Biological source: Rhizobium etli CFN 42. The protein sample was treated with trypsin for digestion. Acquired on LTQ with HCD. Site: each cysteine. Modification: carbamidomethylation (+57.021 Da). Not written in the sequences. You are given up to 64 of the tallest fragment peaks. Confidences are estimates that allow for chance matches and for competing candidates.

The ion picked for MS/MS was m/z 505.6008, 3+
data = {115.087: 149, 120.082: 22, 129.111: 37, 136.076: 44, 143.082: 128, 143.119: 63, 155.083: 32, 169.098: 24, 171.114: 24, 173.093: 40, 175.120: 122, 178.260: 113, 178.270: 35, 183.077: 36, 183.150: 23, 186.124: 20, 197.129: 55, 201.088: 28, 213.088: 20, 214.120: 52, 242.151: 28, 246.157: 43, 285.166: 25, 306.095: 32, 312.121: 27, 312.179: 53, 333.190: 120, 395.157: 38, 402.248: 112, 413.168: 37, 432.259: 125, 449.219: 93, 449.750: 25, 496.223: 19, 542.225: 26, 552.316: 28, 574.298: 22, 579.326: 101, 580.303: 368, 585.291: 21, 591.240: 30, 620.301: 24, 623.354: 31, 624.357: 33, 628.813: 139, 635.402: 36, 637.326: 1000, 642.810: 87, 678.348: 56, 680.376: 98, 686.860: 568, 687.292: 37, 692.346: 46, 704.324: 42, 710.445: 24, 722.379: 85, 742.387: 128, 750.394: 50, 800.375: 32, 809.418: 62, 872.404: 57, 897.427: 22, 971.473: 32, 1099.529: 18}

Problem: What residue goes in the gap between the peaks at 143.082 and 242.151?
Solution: Between the peaks lies a gap of 99.069, matching valine (V), for which the residue mass is 99.068.

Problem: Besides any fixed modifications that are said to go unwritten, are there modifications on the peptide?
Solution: The answer is no.

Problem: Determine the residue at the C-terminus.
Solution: It is arginine (R).

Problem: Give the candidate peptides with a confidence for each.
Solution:
#1 AAVNFNRPAGDQVR	near certain, 99%

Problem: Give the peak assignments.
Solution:
637.33 y(11)++
686.86 y(12)++
580.30 y(10)++
115.09 a(2)+
628.81 y(11)-NH3++
143.08 b(2)+
742.39 y(7)+
175.12 y(1)+
402.25 y(3)+
722.38 y(13)++
143.12 internal AV-CO
678.35 y(12)-NH3++
214.12 internal VN
242.15 b(3)+
449.75 y(8)++
169.10 internal PA
171.11 internal AV
574.30 y(5)+
120.08 immonium F
186.12 internal VN-CO
Probable second peptide in the scan: EAETFVSAR/2 at m/z 505.25, with b(2)+ 201.09, y(2)+ 246.16, y(3)+ 333.19, y(4)+ 432.26, y(5)+ 579.33, y(6)+ 680.38, y(7)+ 809.42